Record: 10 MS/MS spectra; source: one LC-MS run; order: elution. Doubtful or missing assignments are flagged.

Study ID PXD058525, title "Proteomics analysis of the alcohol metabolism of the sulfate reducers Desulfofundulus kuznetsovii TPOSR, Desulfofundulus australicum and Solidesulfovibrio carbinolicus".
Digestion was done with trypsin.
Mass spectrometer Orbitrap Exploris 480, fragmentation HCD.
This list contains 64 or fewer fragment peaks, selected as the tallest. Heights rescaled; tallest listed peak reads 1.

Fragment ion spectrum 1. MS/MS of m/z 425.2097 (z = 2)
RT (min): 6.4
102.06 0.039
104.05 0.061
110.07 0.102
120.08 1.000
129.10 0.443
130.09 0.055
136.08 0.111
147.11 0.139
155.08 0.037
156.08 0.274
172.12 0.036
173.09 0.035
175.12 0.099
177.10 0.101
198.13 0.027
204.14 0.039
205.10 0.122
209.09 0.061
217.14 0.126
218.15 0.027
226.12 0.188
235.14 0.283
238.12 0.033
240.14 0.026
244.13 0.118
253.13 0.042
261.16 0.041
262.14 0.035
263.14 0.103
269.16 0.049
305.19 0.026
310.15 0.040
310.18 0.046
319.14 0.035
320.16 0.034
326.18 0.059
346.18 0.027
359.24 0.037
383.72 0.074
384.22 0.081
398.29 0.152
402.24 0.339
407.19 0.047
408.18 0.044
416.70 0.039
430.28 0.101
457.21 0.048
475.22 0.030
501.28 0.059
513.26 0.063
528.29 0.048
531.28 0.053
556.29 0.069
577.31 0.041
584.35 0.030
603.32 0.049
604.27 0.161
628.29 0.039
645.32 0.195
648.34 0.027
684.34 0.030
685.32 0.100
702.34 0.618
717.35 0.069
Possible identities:
1) FGNEPSAK, 0.99
Error: +2.4 ppm
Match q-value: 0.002
Peak identities:
ion	m/z
y1	147.11
y2	218.15
y3	305.19
y4	402.24
y5	531.28
y6	645.32
y7	702.34
b2	205.10
b3	319.14
y1-H2O	129.10
y1-NH3	130.09
y6-NH3	628.29
y7-H2O	684.34
y7-NH3	685.32
a2	177.10
imm(E)	102.06
imm(F)	120.08

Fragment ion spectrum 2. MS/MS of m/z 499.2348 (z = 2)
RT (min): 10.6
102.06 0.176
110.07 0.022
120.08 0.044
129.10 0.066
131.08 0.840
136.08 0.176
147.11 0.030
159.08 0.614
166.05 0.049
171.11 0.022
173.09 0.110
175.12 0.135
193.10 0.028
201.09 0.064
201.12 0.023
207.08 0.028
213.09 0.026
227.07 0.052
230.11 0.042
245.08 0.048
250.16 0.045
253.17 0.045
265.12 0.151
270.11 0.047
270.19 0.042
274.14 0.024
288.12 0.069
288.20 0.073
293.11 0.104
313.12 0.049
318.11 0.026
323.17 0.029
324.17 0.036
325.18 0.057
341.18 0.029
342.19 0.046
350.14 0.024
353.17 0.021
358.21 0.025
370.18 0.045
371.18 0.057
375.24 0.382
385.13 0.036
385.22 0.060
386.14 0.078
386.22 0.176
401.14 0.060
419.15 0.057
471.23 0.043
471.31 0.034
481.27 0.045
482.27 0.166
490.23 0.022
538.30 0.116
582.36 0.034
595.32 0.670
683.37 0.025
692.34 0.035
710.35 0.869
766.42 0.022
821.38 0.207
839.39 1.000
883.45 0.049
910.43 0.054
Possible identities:
1) SAEDGYSIR, 0.99
Error: +3.8 ppm
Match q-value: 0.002
Peak identities:
ion	m/z
y1	175.12
y2	288.20
y3	375.24
y4	538.30
y5	595.32
y6	710.35
y7	839.39
y8	910.43
b2	159.08
b3	288.12
y2-H2O	270.19
y3-NH3	358.21
y6-H2O	692.34
y7-H2O	821.38
b3-H2O	270.11
b4-H2O	385.13
a2	131.08
parent-H2O 2+	490.23
int(AE-CO)	173.09
int(AE)	201.09
int(SI)	201.12
int(ED-H2O)	227.07
int(ED)	245.08
imm(E)	102.06
imm(Y)	136.08

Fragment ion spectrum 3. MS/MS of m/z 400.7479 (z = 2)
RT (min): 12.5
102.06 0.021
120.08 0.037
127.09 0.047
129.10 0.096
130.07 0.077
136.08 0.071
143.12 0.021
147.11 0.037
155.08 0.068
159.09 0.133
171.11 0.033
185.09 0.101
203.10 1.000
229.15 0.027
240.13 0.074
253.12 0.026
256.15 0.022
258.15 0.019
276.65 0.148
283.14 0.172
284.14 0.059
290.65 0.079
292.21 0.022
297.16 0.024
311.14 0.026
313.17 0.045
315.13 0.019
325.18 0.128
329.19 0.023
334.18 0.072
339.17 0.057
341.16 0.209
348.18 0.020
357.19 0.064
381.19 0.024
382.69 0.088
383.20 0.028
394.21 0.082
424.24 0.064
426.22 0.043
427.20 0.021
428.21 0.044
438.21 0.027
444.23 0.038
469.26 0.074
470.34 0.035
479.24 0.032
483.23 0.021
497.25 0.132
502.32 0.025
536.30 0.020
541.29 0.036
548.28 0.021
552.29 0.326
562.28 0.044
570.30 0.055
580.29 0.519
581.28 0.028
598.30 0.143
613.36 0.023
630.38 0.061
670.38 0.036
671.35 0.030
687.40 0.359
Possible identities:
1) LGQELIK, 0.85
Error: +1.1 ppm
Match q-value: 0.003
Peak identities:
ion	m/z
y1	147.11
y4	502.32
y5	630.38
y6	687.40
b2	171.11
b4	428.21
b5	541.29
y1-H2O	129.10
y5-NH3	613.36
y6-NH3	670.38
a2	143.12
imm(E)	102.06

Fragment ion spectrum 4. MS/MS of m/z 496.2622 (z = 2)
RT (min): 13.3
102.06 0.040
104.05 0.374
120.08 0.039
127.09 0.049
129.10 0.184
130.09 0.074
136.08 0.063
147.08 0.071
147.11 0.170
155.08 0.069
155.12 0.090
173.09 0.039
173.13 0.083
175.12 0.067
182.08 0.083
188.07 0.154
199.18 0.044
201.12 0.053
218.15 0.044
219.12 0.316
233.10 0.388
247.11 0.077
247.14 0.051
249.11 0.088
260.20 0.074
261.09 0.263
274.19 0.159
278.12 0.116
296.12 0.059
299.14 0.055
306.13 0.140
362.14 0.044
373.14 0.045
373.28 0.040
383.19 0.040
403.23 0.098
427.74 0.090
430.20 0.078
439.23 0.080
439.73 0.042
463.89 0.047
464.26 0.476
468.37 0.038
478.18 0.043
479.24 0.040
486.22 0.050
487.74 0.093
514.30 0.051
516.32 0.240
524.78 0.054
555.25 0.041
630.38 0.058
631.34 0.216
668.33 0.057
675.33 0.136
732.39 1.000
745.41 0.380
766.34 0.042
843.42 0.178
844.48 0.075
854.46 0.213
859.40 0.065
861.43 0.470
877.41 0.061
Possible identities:
1) M[Oxidation]VDEQLLK, 0.85
Error: +4.3 ppm
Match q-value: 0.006
Peak identities:
ion	m/z
y1	147.11
y2	260.20
y3	373.28
y5	630.38
y6	745.41
y7	844.48
b2	247.11
b3	362.14
y1-H2O	129.10
y1-NH3	130.09
b5-CH4SO	555.25
b6-CH4SO	668.33
a2	219.12
parent-CH4SO 2+	464.26
parent-NH3 2+	487.74
int(DEQ)	373.14
int(DEQL)	486.22
imm(E)	102.06
imm(M)	104.05

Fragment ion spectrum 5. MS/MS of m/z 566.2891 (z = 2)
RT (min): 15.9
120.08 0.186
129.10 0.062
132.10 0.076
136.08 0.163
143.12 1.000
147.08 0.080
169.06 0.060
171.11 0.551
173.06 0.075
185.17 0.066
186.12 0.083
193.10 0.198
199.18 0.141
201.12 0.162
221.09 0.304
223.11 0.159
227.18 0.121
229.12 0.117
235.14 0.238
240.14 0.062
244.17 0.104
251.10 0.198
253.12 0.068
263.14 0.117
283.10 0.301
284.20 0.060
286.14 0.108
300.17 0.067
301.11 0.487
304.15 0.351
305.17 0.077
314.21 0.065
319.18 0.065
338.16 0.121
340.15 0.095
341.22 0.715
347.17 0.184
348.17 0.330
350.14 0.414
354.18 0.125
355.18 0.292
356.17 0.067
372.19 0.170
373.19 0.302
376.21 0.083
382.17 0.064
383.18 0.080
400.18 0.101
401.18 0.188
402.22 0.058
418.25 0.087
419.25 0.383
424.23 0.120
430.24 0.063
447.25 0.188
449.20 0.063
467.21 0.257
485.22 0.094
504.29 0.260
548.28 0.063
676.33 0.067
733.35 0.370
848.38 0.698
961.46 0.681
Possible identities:
1) AVLDGGDYPPK, 0.95
Error: +2.5 ppm
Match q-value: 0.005
Peak identities:
ion	m/z
y2	244.17
y3	341.22
y4	504.29
y6	676.33
y7	733.35
y8	848.38
y9	961.46
b2	171.11
b3	284.20
y1-H2O	129.10
a2	143.12
int(LDG)	286.14
imm(Y)	136.08

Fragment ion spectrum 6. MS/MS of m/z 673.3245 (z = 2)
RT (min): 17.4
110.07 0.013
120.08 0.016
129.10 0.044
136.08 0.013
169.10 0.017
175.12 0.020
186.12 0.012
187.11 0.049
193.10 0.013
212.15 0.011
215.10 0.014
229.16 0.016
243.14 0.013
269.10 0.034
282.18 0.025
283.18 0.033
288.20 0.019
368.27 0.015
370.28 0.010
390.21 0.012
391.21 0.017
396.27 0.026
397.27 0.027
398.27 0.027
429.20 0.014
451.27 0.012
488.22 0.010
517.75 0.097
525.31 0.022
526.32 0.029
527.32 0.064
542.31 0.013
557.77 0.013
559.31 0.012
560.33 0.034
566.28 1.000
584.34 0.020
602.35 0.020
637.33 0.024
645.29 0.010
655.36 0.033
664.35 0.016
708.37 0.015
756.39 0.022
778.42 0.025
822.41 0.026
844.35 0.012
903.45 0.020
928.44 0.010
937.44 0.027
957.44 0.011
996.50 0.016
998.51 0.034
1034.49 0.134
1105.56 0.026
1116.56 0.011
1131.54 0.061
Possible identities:
1) DVPPDNAGEYIR, 0.99
Error: +2.6 ppm
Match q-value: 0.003
Peak identities:
ion	m/z
y1	175.12
y2	288.20
y3	451.27
y5	637.33
y6	708.37
y7	822.41
y8	937.44
y9	1034.49
y9 2+	517.75
y10	1131.54
y10 2+	566.28
b2	215.10
y10-NH3 2+	557.77
a2	187.11
imm(Y)	136.08

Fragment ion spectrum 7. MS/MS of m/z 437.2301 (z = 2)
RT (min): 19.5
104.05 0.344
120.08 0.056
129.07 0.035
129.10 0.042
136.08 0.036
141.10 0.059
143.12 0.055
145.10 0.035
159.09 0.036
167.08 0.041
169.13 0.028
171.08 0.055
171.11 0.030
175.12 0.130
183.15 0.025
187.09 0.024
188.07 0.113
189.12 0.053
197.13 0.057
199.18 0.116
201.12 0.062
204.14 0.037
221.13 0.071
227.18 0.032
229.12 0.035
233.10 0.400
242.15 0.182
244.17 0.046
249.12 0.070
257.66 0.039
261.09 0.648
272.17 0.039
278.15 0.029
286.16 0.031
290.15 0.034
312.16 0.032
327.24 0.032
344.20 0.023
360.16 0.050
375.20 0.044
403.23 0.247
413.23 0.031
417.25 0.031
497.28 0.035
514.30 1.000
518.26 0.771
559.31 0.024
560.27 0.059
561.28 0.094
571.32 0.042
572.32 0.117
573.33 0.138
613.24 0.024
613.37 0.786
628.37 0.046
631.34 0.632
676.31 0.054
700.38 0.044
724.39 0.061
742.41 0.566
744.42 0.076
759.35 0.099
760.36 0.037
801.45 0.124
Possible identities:
1) MEVLPER, 0.35
Peak identities:
ion	m/z
y1	175.12
y4	514.30
y4 2+	257.66
y5	613.37
y6	742.41
b2	261.09
b3	360.16
y4-NH3	497.28
y6-H2O	724.39
a2	233.10
int(EV-CO)	201.12
int(EV)	229.12
imm(M)	104.05

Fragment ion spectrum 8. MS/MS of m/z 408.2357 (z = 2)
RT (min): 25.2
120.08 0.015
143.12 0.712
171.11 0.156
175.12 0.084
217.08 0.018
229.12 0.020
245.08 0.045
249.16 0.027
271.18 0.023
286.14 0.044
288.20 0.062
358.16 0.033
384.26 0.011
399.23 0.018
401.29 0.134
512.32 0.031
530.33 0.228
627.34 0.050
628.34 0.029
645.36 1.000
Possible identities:
1) GLDELLR, 0.90
Error: +2.4 ppm
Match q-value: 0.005
Peak identities:
ion	m/z
y1	175.12
y2	288.20
y3	401.29
y4	530.33
y5	645.36
b2	171.11
b3	286.14
y2-NH3	271.18
y3-NH3	384.26
y4-H2O	512.32
y5-H2O	627.34
y5-NH3	628.34
a2	143.12
parent-H2O 2+	399.23
int(DE-CO)	217.08
int(LD)	229.12
int(DE)	245.08
int(LDE)	358.16

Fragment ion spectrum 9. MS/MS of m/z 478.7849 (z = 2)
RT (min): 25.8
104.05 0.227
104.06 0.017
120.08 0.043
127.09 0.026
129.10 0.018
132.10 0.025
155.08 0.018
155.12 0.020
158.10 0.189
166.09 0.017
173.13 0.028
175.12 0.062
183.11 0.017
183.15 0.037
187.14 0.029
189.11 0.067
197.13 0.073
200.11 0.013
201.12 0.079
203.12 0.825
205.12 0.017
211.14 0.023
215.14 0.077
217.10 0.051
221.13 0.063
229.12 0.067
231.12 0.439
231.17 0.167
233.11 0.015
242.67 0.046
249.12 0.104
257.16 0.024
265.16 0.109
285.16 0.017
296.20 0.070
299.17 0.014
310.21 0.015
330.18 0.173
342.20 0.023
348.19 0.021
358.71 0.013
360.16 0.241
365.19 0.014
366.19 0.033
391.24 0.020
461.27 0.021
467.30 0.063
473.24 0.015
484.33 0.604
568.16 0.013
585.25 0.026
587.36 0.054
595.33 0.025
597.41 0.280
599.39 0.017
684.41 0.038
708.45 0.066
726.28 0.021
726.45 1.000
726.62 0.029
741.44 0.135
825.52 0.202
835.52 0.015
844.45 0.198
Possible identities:
1) MVELPIVR, 0.80
Peak identities:
ion	m/z
y1	175.12
y4	484.33
y4 2+	242.67
y5	597.41
y6	726.45
y7	825.52
b2	231.12
b3	360.16
b4	473.24
y2-NH3	257.16
y4-NH3	467.30
y6-H2O	708.45
a2	203.12
int(LP-CO)	183.15
int(VE-CO)	201.12
int(LP)	211.14
int(VE)	229.12
int(PIV)	310.21
int(VEL)	342.20
imm(M)	104.05

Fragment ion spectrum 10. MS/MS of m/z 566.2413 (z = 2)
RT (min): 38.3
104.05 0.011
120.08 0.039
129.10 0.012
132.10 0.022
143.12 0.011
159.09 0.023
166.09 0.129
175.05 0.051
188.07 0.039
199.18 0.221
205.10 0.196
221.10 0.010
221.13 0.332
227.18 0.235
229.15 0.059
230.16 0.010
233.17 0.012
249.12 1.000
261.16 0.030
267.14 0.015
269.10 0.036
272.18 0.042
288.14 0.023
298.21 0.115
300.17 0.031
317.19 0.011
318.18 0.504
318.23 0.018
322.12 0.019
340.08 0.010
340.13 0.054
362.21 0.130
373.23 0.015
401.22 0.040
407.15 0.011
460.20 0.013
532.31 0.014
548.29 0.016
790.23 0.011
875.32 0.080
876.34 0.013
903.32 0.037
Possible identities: none found